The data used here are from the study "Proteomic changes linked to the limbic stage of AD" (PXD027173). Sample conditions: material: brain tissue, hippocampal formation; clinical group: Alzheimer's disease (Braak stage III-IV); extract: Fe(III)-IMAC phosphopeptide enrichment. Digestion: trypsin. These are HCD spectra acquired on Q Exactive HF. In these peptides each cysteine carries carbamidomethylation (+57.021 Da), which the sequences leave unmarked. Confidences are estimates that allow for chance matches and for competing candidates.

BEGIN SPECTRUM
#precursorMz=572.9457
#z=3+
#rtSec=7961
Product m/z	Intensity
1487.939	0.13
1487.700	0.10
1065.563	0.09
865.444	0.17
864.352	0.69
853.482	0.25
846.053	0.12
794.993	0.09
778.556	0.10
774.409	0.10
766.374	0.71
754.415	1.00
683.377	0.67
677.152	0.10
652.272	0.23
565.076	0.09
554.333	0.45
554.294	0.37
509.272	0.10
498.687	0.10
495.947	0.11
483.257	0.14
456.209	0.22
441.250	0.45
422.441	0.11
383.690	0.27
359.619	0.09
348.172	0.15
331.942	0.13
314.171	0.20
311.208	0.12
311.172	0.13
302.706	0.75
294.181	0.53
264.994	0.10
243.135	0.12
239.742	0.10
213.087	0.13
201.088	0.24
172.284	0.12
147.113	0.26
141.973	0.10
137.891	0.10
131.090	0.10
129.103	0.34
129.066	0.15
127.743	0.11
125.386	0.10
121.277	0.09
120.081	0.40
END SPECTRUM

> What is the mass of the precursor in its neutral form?
(m/z − 1.00728) × 3 = 1715.815 Da.

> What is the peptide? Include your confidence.
AGS(+79.97)LKDPDVAELFFK (prob. 0.99)

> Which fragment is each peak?
120.081 immonium F; 129.066 b2; 129.103 y1-H2O; 147.113 y1; 201.088 internal AE; 213.087 internal DP; 243.135 internal EL; 294.181 y2; 311.172 b4-H3PO4; 314.171 internal AEL; 383.690 b8-H3PO4++; 441.250 y3; 456.209 internal KDPD; 554.294 b6-H3PO4; 554.333 y4; 652.272 b6; 683.377 y5; 754.415 y6; 766.374 b8-H3PO4; 774.409 y14-H3PO4++; 853.482 y7; 864.352 b8; 865.444 b9-H3PO4; 1065.563 y9

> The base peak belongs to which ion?
Assignment for m/z 754.415: y6, i.e. the last 6 residues (AELFFK), charge 1+.